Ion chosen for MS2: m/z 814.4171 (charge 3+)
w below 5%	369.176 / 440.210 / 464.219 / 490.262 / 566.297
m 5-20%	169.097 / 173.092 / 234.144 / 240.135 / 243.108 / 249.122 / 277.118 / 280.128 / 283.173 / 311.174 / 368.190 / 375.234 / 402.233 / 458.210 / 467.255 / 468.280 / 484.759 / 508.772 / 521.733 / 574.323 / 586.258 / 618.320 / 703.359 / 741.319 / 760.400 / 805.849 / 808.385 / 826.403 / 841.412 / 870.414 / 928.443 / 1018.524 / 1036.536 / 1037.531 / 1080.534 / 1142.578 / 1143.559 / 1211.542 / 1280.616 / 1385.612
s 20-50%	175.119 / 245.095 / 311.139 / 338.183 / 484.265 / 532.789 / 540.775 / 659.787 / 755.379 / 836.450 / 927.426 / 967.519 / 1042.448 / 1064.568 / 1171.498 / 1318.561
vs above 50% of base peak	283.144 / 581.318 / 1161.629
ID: EAPAAEKEPLPM[Oxidation]PPPPAQTAPASK, 90%
Molecular formula: C108H173N27O35S; Precursor mass error: -0.5 ppm; Cleavages seen: 10 of 23; Observed mass: 2440.229 Da; Stretches of unproven order: E1-A4, E6-E8, P9-L10, P11-M12, P15-Q18, T19-A20, P21-A22, S23-K24
Annotated peaks:
| m/z | ion |
|---|---|
| 173.092 | a2 |
| 234.144 | y2 |
| 240.135 | internal APA |
| 280.128 | b3-H2O |
| 311.174 | internal APAA |
| 369.176 | b4 |
| 402.233 | y4 |
| 440.210 | b5 |
| 468.280 | internal KEPL |
| 484.265 | y10^2+ |
| 532.789 | y11^2+ |
| 574.323 | y6 |
| 581.318 | y12^2+ |
| 703.359 | y14^2+ |
| 808.385 | b8-H2O |
| 826.403 | b8 |
| 967.519 | y10 |
| 1018.524 | b10-H2O |
| 1036.536 | b10 |
| 1064.568 | y11 |
| 1161.629 | y12 |
| 1280.616 | b12 |
Likely interfering peptide: FYFEDGDHQDTVR (2+), giving y1 175.119, b2 311.139, y3 375.234, b3 458.210, y4 490.262, y5 618.320, y6 755.379, y8 927.426, y9 1042.448, y10 1171.498, y11 1318.561

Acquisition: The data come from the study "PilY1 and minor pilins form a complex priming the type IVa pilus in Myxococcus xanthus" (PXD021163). The sample was prepared from Myxococcus xanthus DK 1622. Experimental condition: strain: DK1622 derivative. Digestion protease: trypsin. For these measurements the instrument was Q Exactive.